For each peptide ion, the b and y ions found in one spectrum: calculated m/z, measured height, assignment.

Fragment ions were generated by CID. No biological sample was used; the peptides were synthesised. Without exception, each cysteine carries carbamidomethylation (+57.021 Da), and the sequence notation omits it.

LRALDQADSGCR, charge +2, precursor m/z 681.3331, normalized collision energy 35
| 270.192 | 30 | [b(2)]
| 341.230 | 10 | [b(3)]
| 392.171 | 20 | [y(3)]
| 454.314 | 30 | [b(4)]
| 479.203 | 999 | [y(4)]
| 569.341 | 899 | [b(5)]
| 594.230 | 40 | [y(5)]
| 624.791 | 20 | [y(11) 2+]
| 665.267 | 40 | [y(6)]
| 697.399 | 30 | [b(6)]
| 768.436 | 40 | [b(7)]
| 793.326 | 699 | [y(7)]
| 883.463 | 999 | [b(8)]
| 908.353 | 70 | [y(8)]
| 970.495 | 20 | [b(9)]
| 1021.437 | 40 | [y(9)]
| 1027.517 | 20 | [b(10)]
| 1092.474 | 110 | [y(10)]
| 1187.547 | 30 | [b(11)]

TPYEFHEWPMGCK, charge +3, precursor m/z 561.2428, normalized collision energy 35
| 199.108 | 77 | [b(2)]
| 296.633 | 192 | [y(5) 2+]
| 362.171 | 26 | [b(3)]
| 364.165 | 51 | [y(3)]
| 388.174 | 77 | [b(6) 2+]
| 389.672 | 51 | [y(6) 2+]
| 452.695 | 218 | [b(7) 2+]
| 491.214 | 64 | [b(4)]
| 495.205 | 243 | [y(4)]
| 522.723 | 90 | [y(8) 2+]
| 545.735 | 295 | [b(8) 2+]
| 592.258 | 602 | [y(5)]
| 594.261 | 77 | [b(9) 2+]
| 596.257 | 205 | [y(9) 2+]
| 638.282 | 26 | [b(5)]
| 660.779 | 141 | [y(10) 2+]
| 688.292 | 13 | [b(11) 2+]
| 742.310 | 999 | [y(11) 2+]
| 768.308 | 26 | [b(12) 2+]
| 775.341 | 64 | [b(6)]
| 778.337 | 141 | [y(6)]
| 790.837 | 384 | [y(12) 2+]
| 904.384 | 115 | [b(7)]
| 907.380 | 64 | [y(7)]
| 1090.463 | 38 | [b(8)]

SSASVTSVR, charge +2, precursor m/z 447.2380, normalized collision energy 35
| 175.119 | 160 | [y(1)]
| 246.108 | 80 | [b(3)]
| 274.187 | 60 | [y(2)]
| 324.687 | 20 | [y(6) 2+]
| 333.140 | 170 | [b(4)]
| 360.206 | 60 | [y(7) 2+]
| 361.219 | 240 | [y(3)]
| 403.722 | 90 | [y(8) 2+]
| 432.209 | 310 | [b(5)]
| 462.267 | 999 | [y(4)]
| 533.257 | 60 | [b(6)]
| 561.336 | 440 | [y(5)]
| 620.289 | 20 | [b(7)]
| 648.367 | 849 | [y(6)]
| 719.405 | 310 | [y(7)]

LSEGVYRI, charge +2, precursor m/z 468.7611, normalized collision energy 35
| 201.123 | 120 | [b(2)]
| 275.671 | 20 | [y(4) 2+]
| 288.203 | 110 | [y(2)]
| 330.166 | 40 | [b(3)]
| 368.703 | 120 | [y(6) 2+]
| 387.187 | 40 | [b(4)]
| 403.214 | 380 | [b(7) 2+]
| 412.219 | 529 | [y(7) 2+]
| 451.266 | 999 | [y(3)]
| 486.256 | 110 | [b(5)]
| 550.335 | 70 | [y(4)]
| 607.356 | 260 | [y(5)]
| 649.319 | 30 | [b(6)]
| 736.399 | 360 | [y(6)]
| 805.420 | 220 | [b(7)]
| 823.431 | 80 | [y(7)]

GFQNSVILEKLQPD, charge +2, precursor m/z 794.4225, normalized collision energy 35
| 231.098 | 140 | [y(2)]
| 359.156 | 30 | [y(3)]
| 447.199 | 30 | [b(4)]
| 472.240 | 20 | [y(4)]
| 478.277 | 60 | [y(8) 2+]
| 527.811 | 40 | [y(9) 2+]
| 534.231 | 40 | [b(5)]
| 558.806 | 30 | [b(10) 2+]
| 571.327 | 50 | [y(10) 2+]
| 600.335 | 180 | [y(5)]
| 615.348 | 90 | [b(11) 2+]
| 628.348 | 50 | [y(11) 2+]
| 633.299 | 70 | [b(6)]
| 679.377 | 250 | [b(12) 2+]
| 692.378 | 250 | [y(12) 2+]
| 727.904 | 699 | [b(13) 2+]
| 729.378 | 150 | [y(6)]
| 746.383 | 100 | [b(7)]
| 765.912 | 579 | [y(13) 2+]
| 842.462 | 160 | [y(7)]
| 859.467 | 60 | [b(8)]
| 955.546 | 180 | [y(8)]
| 988.510 | 110 | [b(9)]
| 1054.614 | 40 | [y(9)]
| 1116.605 | 50 | [b(10)]
| 1141.646 | 40 | [y(10)]
| 1229.689 | 110 | [b(11)]
| 1255.689 | 20 | [y(11)]
| 1357.747 | 999 | [b(12)]

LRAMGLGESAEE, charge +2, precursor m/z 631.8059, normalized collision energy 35
| 270.192 | 119 | [b(2)]
| 277.103 | 143 | [y(2)]
| 341.230 | 59 | [b(3)]
| 348.140 | 83 | [y(3)]
| 435.172 | 226 | [y(4)]
| 458.239 | 190 | [b(9) 2+]
| 472.270 | 345 | [b(4)]
| 493.758 | 202 | [b(10) 2+]
| 529.292 | 131 | [b(5)]
| 558.279 | 999 | [b(11) 2+]
| 564.215 | 166 | [y(5)]
| 575.264 | 119 | [y(11) 2+]
| 621.236 | 214 | [y(6)]
| 642.376 | 523 | [b(6)]
| 699.397 | 95 | [b(7)]
| 734.320 | 71 | [y(7)]
| 791.342 | 202 | [y(8)]
| 828.440 | 690 | [b(8)]
| 915.472 | 309 | [b(9)]
| 922.382 | 48 | [y(9)]
| 986.509 | 809 | [b(10)]
| 993.419 | 166 | [y(10)]
| 1115.551 | 345 | [b(11)]
| 1149.521 | 12 | [y(11)]

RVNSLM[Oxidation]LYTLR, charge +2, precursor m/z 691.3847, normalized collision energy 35
| 288.203 | 176 | [y(2)]
| 359.189 | 118 | [b(6) 2+]
| 370.220 | 118 | [b(3)]
| 389.251 | 118 | [y(3)]
| 415.731 | 118 | [b(7) 2+]
| 457.252 | 235 | [b(4)]
| 497.263 | 176 | [b(8) 2+]
| 506.778 | 235 | [y(8) 2+]
| 547.787 | 176 | [b(9) 2+]
| 552.314 | 235 | [y(4)]
| 563.800 | 176 | [y(9) 2+]
| 570.336 | 294 | [b(5)]
| 604.329 | 59 | [b(10) 2+]
| 613.334 | 176 | [y(10) 2+]
| 665.398 | 294 | [y(5)]
| 717.371 | 235 | [b(6)]
| 812.433 | 118 | [y(6)]
| 830.455 | 353 | [b(7)]
| 925.518 | 118 | [y(7)]
| 993.519 | 764 | [b(8)]
| 1012.550 | 235 | [y(8)]
| 1094.566 | 353 | [b(9)]
| 1126.593 | 235 | [y(9)]
| 1207.650 | 999 | [b(10)]
| 1225.661 | 470 | [y(10)]

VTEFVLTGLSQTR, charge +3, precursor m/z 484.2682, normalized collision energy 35
| 175.119 | 120 | [y(1)]
| 201.123 | 440 | [b(2)]
| 202.616 | 40 | [y(3) 2+]
| 246.132 | 40 | [y(4) 2+]
| 276.167 | 160 | [y(2)]
| 302.674 | 40 | [y(5) 2+]
| 330.166 | 40 | [b(3)]
| 331.185 | 120 | [y(6) 2+]
| 381.709 | 519 | [y(7) 2+]
| 404.225 | 480 | [y(3)]
| 438.251 | 360 | [y(8) 2+]
| 477.234 | 759 | [b(4)]
| 491.257 | 639 | [y(4)]
| 561.319 | 80 | [y(10) 2+]
| 576.303 | 519 | [b(5)]
| 604.341 | 999 | [y(5)]
| 625.841 | 919 | [y(11) 2+]
| 661.363 | 280 | [y(6)]
| 676.364 | 400 | [y(12) 2+]
| 689.387 | 440 | [b(6)]
| 762.410 | 120 | [y(7)]
| 790.435 | 80 | [b(7)]
| 847.456 | 599 | [b(8)]
| 960.540 | 120 | [b(9)]

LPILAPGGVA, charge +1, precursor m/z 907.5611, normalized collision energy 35
| 324.228 | 70 | [b(3)]
| 400.219 | 579 | [y(5)]
| 437.312 | 30 | [b(4)]
| 471.256 | 190 | [y(6)]
| 508.349 | 470 | [b(5)]
| 584.340 | 90 | [y(7)]
| 605.402 | 20 | [b(6)]
| 662.424 | 50 | [b(7)]
| 697.424 | 20 | [y(8)]
| 719.445 | 120 | [b(8)]
| 794.477 | 30 | [y(9)]
| 818.513 | 999 | [b(9)]

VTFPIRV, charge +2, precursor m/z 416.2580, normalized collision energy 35
| 201.123 | 400 | [b(2)]
| 274.187 | 20 | [y(2)]
| 316.200 | 669 | [y(5) 2+]
| 348.192 | 40 | [b(3)]
| 357.719 | 70 | [b(6) 2+]
| 366.724 | 40 | [y(6) 2+]
| 387.271 | 20 | [y(3)]
| 484.324 | 659 | [y(4)]
| 631.393 | 999 | [y(5)]
| 714.430 | 10 | [b(6)]
| 732.440 | 60 | [y(6)]

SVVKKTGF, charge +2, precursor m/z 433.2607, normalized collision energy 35
| 166.086 | 60 | [y(1)]
| 187.108 | 290 | [b(2)]
| 223.108 | 30 | [y(2)]
| 286.176 | 40 | [b(3)]
| 290.676 | 10 | [y(5) 2+]
| 324.155 | 20 | [y(3)]
| 340.211 | 999 | [y(6) 2+]
| 350.721 | 20 | [b(7) 2+]
| 389.745 | 120 | [y(7) 2+]
| 452.250 | 180 | [y(4)]
| 542.366 | 40 | [b(5)]
| 580.345 | 440 | [y(5)]
| 643.414 | 30 | [b(6)]
| 679.414 | 869 | [y(6)]
| 700.435 | 30 | [b(7)]